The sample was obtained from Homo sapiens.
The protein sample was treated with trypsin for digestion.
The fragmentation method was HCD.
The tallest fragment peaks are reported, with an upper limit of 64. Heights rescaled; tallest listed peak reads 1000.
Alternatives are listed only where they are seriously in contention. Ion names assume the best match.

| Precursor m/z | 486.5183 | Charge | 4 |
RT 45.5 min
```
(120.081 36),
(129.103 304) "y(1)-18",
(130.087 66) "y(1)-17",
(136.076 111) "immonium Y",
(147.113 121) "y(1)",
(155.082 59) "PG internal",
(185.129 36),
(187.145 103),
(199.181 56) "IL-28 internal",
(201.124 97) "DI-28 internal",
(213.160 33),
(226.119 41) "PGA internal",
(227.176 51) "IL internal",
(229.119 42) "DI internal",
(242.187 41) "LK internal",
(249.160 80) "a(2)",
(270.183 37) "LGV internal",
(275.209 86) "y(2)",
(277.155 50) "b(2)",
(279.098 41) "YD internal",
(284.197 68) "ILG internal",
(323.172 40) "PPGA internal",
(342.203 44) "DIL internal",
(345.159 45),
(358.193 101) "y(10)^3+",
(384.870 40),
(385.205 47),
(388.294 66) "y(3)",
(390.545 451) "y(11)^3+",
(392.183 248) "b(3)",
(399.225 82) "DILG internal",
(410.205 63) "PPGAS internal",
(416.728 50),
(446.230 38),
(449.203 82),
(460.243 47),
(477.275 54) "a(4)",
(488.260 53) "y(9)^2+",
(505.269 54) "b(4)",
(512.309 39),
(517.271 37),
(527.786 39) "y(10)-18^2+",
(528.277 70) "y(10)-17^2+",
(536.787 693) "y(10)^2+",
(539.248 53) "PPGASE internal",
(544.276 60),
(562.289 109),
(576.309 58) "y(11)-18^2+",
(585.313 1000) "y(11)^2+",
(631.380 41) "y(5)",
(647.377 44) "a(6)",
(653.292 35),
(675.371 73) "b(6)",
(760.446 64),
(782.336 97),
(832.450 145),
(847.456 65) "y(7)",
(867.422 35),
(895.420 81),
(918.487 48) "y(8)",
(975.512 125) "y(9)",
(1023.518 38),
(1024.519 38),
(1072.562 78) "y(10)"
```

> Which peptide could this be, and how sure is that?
{"LYDILGVPPGASENELKK": "99%"}

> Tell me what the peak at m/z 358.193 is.
m/z 358.193 is due to y(10)^3+, that is, the last 10 residues (PGASENELKK), charge 3+.

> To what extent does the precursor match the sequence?
The theoretical m/z is 486.5176, which gives an error of +1.5 ppm.

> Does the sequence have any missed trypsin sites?
Number missed: 1, directly after K17.

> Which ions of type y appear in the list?
y1, y2, y3, y5, y7, y8, y9, y10 and y11.